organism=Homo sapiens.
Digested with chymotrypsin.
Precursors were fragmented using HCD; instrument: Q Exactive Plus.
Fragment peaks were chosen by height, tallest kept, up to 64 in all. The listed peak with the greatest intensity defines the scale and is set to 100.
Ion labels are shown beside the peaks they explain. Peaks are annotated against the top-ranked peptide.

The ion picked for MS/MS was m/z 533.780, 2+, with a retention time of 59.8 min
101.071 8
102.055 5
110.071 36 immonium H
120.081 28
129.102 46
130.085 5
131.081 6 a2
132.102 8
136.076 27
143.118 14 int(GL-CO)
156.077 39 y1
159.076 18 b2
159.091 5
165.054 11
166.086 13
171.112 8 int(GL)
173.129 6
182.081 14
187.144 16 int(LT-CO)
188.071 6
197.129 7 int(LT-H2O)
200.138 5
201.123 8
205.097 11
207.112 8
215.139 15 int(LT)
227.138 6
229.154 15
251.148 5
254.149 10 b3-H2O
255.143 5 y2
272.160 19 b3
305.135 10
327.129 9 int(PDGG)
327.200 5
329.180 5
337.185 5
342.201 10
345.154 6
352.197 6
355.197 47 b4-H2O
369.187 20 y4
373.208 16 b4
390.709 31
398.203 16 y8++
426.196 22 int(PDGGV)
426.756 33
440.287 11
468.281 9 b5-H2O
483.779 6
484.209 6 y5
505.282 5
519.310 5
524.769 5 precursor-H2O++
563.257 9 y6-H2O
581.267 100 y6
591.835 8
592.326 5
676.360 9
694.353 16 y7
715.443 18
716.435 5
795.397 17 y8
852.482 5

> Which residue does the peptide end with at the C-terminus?
Histidine, written H.

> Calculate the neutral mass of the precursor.
1065.545 Da. Working: subtract the proton mass 1.00728 from the m/z, then multiply by 2.

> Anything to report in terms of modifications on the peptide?
No, there is none to report.

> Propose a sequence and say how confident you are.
{"TGLTIPDGGVH": "99%"}

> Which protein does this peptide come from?
RNA-binding protein 12B (RBM12B, Q8IXT5), residues 24 to 34.

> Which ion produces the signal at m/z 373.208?
m/z 373.208 = b4; the first 4 residues (TGLT), charge 1+.